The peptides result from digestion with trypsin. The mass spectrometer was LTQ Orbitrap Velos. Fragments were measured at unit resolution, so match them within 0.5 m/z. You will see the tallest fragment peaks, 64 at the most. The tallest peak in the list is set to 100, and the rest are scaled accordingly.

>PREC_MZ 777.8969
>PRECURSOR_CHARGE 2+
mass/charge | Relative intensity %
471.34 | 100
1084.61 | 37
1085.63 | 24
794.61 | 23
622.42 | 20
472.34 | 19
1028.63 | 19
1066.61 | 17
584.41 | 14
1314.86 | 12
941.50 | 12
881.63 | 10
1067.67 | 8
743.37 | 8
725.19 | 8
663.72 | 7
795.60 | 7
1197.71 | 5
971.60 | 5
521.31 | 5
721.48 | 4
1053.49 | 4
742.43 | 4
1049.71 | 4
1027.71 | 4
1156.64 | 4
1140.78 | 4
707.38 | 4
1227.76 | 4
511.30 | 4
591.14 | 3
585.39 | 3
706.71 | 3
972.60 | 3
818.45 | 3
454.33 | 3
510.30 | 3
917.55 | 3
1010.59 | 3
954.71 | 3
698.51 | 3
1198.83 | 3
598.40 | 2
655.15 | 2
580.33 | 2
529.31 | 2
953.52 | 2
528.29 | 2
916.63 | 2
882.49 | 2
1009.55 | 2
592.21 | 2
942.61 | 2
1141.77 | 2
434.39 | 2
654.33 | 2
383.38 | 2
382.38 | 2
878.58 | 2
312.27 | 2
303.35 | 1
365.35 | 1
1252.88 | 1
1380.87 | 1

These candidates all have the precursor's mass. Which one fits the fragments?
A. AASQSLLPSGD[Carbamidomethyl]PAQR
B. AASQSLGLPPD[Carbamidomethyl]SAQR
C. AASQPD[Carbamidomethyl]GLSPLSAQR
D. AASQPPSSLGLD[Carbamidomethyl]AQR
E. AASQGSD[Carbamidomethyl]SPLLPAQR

Candidate E. Matched fragment ions of the b and y series: 9 for A, 7 for B, 7 for C, 9 for D and 15 for E.

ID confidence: 0.90
Fragment ions: y2 = 303.35 | y4-NH3 = 454.33 | y4 = 471.34 | y4 13C = 472.34 | y5 = 584.41 | y5 13C = 585.39 | y14²⁺ = 742.43 | b8-H2O = 743.37 | y7 = 794.61 | y7 13C = 795.60 | y8 = 881.63 | y8 13C = 882.49 | b10-H2O = 953.52 | b10 = 971.60 | b10 13C = 972.60 | b11-H2O = 1066.61 | b11-H2O 13C = 1067.67 | b11 = 1084.61 | b11 13C = 1085.63 | y10 = 1140.78 | y10 13C = 1141.77 | y11 = 1197.71 | y11 13C = 1198.83